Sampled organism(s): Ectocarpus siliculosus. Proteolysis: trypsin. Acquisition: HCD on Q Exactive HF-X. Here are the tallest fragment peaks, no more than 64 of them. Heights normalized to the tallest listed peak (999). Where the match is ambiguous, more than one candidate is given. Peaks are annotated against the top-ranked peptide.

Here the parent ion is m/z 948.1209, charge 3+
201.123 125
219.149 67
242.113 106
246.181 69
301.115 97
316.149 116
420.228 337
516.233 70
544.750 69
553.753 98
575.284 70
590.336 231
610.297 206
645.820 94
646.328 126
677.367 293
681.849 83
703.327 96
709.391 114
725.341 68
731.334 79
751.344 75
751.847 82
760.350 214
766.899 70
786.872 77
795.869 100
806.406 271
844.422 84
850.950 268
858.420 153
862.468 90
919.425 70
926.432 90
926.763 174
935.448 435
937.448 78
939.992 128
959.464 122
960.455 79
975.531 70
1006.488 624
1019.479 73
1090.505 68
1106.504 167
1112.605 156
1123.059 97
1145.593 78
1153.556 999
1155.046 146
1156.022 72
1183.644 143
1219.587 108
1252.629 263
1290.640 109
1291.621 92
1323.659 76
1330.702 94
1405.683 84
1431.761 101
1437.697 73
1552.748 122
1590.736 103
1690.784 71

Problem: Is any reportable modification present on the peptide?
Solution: Yes, namely oxidation on M10 and propionamide on C25.

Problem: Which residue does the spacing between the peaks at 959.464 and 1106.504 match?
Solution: Observed 147.040, residue mass 147.035, matched to methionine (M) with oxidation.

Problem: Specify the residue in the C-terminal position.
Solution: Lysine (K).

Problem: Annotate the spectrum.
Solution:
| m/z | ion |
|---|---|
| 201.123 | b2 |
| 246.181 | y2 |
| 301.115 | int ADGG |
| 316.149 | b3 |
| 420.228 | y3 |
| 516.233 | b5 |
| 544.750 | b10-H2O++ |
| 553.753 | b10++ |
| 590.336 | y5 |
| 610.297 | b11++ |
| 645.820 | b12++ |
| 677.367 | y6 |
| 681.849 | y13-H2O++ |
| 703.327 | b13++ |
| 751.344 | b15-H2O++ |
| 751.847 | b15-NH3++ |
| 760.350 | b15++ |
| 786.872 | b16-H2O++ |
| 795.869 | b16++ |
| 806.406 | y7 |
| 858.420 | b8 |
| 935.448 | y8 |
| 959.464 | b9 |
| 1006.488 | y9 |
| 1106.504 | b10 |
| 1153.556 | y10 |
| 1155.046 | y22-H2O++ |
| 1219.587 | b11 |
| 1252.629 | y11 |
| 1290.640 | b12 |
| 1323.659 | y12 |
| 1437.697 | y14 |
| 1552.748 | y15 |
| 1590.736 | b16 |

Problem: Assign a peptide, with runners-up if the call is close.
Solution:
#1 SLDAEDKVTM(ox)LADGGAVFAEESGLC(pam)VK	90%

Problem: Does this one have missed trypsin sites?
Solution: The enzyme failed to cut after K7, giving a count of 1.

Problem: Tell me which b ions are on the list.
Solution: b2, b3, b5, b8, b9, b10, b11, b12, b13, b15 and b16.

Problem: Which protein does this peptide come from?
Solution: Peroxyredoxin (PRX5, D8LG20), residues 134 to 160.

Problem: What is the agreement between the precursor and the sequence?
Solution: The calculated m/z equals 948.1210; accordingly, the error equals -0.1 ppm.